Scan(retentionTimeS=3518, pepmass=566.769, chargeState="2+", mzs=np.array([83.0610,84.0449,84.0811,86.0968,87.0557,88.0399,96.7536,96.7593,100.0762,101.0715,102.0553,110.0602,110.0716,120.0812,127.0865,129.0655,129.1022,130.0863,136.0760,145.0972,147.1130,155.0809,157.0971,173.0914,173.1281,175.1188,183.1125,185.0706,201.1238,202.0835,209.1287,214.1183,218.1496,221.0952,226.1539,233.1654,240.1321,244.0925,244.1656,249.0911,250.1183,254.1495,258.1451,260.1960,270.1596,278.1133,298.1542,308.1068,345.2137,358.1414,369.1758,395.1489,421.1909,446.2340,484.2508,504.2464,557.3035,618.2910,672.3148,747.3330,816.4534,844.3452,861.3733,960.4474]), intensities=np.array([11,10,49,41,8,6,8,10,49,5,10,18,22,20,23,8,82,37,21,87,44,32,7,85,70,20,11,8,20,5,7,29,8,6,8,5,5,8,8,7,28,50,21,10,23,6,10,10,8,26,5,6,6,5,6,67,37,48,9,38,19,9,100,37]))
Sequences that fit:
#1 ATVNENPMEK | 0.99
PTMs: none; Molecular formula: C46H77N13O18S; Monoisotopic mass: 1131.5230 Da; Explained intensity: 66%; Backbone bonds with an ion: 6 of 9; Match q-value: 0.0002; Order not fixed by the main ion series: A1-T2, P7-E9
Assigned peaks:
ion	m/z
y1 +K	147.1130
y4 +PME	504.2464
y5 +N	618.2910
y6 +E	747.3330
y7 +N	861.3733
y8 +V	960.4474
b2 +AT	173.0914
y1-H2O	129.1022
y1-NH3	130.0863
y2-H2O	258.1451
y7-NH3	844.3452
b2-H2O	155.0809
b3-H2O	254.1495
b4-NH3	369.1758
a2	145.0972
a3	244.1656
TV-CO internal	173.1281
TV-H2O internal	183.1125
TV internal	201.1238
VN internal	214.1183
NE internal	244.0925
PME internal	358.1414
imm E-H2O	84.0449
imm K-NH3	84.0811
imm N	87.0557
imm E	102.0553

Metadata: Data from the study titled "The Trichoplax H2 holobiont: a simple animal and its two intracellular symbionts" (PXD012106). Taxonomy: Trichoplax sp. H2. The sample: material: whole animals. Digestion: trypsin. Measured on Q Exactive (HCD).